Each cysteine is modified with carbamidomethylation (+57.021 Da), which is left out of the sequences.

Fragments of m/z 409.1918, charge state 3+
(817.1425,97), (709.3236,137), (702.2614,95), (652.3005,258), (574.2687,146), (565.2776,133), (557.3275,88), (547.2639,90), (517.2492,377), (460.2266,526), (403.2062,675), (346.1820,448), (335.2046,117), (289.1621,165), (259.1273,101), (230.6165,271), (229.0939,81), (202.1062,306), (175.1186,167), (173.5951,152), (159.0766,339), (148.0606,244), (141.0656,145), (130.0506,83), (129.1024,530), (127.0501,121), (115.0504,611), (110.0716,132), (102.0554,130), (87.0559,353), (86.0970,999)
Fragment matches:
175.1186: y1 +R
289.1621: y3 +GG
346.1820: y4 +G
173.5951: y4++
403.2062: y5 +G
202.1062: y5++
460.2266: y6 +G
230.6165: y6++
517.2492: y7 +G
259.1273: y7++
574.2687: y8 +G
565.2776: b5
652.3005: b6 +S
709.3236: b7 +G
547.2639: b5-H2O
87.0559: internal-GG-CO
115.0504: internal-GG
229.0939: internal-GGGG
Match: SRFSSSGGGGGGGR 0.99
Mods: none; Elemental formula: C47H76N20O19; Precursor mass error: -4.9 ppm; Share of listed intensity explained: 62%; Cleavages seen: 8 of 13; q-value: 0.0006; Protein match: Keratin, type I cytoskeletal 9 (KRT9, P35527); Location: 33-46; Protein's organism: Homo sapiens; Measured neutral mass: 1224.554 Da; Order not shown by the fragments: S1-S5

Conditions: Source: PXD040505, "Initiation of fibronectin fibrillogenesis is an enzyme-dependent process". Sample organism: Homo sapiens. Proteins were proteolysed with trypsin. Dissociation method: HCD.